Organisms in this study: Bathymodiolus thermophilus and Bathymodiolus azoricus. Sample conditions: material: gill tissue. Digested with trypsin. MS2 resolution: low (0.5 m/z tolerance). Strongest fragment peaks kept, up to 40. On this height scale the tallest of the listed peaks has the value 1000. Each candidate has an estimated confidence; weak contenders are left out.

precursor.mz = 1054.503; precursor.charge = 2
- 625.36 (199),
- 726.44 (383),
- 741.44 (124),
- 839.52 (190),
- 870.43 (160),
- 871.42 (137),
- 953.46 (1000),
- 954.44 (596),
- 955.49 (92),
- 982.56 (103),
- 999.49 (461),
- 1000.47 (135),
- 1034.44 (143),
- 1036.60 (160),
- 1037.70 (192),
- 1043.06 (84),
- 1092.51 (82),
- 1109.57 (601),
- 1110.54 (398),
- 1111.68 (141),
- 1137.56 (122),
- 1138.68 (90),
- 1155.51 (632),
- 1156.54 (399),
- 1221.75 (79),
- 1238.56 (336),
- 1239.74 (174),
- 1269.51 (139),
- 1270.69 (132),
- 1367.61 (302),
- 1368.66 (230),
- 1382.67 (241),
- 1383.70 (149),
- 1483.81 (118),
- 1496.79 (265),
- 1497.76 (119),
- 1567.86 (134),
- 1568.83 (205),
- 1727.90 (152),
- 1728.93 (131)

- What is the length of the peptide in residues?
  It contains 20 residues.

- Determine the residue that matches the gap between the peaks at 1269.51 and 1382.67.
  A gap of 113.16 fits leucine or isoleucine (L/I), residue mass 113.08.

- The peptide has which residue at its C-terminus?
  K (lysine).

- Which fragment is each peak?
  625.36 -> y5, 726.44 -> y6, 839.52 -> y7, 953.46 -> y8, 1109.57 -> y10, 1238.56 -> y11, 1367.61 -> y12, 1496.79 -> y13, 1567.86 -> y14, 741.44 -> b8, 870.43 -> b9, 999.49 -> b10, 1155.51 -> b12, 1269.51 -> b13, 1382.67 -> b14, 1483.81 -> b15, 1727.90 -> b17, 1034.44 -> y9-18, 1092.51 -> y10-17, 1221.75 -> y11-17, 1137.56 -> b12-18, 954.44 -> y8 isotope, 1000.47 -> b10 isotope, 1110.54 -> y10 isotope, 1138.68 -> b12-18 isotope, 1156.54 -> b12 isotope, 1239.74 -> y11 isotope, 1270.69 -> b13 isotope, 1368.66 -> y12 isotope, 1383.70 -> b14 isotope, 1497.76 -> y13 isotope, 1728.93 -> b17 isotope

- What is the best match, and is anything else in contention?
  {"GVAAELAEEEGVNLTDESFK": "99%"}

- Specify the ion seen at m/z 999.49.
  mz=999.49; ion=b10; description=the first 10 residues (GVAAELAEEE), charge 1+

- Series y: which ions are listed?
  y5, y6, y7, y8, y10, y11, y12, y13 and y14.

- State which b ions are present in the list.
  b8, b9, b10, b12, b13, b14, b15 and b17.

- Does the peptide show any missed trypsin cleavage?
  None.